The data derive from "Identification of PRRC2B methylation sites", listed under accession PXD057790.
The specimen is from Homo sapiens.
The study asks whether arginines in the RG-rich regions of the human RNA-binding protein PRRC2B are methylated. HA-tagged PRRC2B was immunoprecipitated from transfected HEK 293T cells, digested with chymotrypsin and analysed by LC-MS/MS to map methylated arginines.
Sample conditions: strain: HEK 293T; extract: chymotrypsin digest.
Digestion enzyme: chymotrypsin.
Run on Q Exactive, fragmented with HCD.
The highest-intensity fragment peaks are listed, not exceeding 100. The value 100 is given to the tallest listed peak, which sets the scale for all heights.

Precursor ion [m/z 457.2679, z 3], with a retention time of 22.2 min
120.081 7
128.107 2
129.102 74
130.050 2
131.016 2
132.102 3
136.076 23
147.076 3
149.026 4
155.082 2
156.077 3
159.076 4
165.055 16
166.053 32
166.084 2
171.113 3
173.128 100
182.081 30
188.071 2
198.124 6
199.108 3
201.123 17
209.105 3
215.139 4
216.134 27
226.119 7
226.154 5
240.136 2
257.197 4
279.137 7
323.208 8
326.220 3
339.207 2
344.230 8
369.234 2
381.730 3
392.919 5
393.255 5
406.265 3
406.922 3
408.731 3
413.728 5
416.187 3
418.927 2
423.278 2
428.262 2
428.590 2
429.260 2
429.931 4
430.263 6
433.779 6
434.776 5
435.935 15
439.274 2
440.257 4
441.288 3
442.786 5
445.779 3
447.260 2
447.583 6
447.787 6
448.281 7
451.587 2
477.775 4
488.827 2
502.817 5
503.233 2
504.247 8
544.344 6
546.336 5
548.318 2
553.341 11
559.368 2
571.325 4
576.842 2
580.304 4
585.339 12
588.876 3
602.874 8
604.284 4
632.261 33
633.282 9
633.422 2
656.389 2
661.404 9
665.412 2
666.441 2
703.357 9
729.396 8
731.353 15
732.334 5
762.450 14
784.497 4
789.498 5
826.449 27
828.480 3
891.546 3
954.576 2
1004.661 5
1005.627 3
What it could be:
* SLSKKPPKPQLM[Oxidation], probability 99%
PTMs: oxidation on M12 | Formula: C61H108N16O17S | Monoisotopic mass: 1368.7799 Da | Mass error: +1.4 ppm | Share of listed intensity explained: 41% | Bonds covered: 7 of 11 | Protein's organism: Homo sapiens | Precursor neutral mass: 1368.782 Da | Termini: one end was not made by the enzyme
Assigned peaks: 166.053 y1 | 173.128 a2 | 201.123 b2 | 215.139 y2-CH4SO | 279.137 y2 | 323.208 int. KPP | 326.220 int. SKK-H2O | 344.230 int. SKK | 381.730 y7-CH4SO(2+) | 413.728 y7(2+) | 433.779 b8(2+) | 435.935 parent-CH4SO(3+) | 445.779 y8-CH4SO(2+) | 451.587 parent-NH3(3+) | 477.775 y8(2+) | 504.247 y4 | 544.344 b5 | 546.336 b10(2+) | 548.318 int. PPKPQ | 553.341 y10-CH4SO(2+) | 585.339 y10(2+) | 602.874 b11(2+) | 661.404 int. PPKPQL | 729.396 y6 | 762.450 y7-CH4SO | 826.449 y7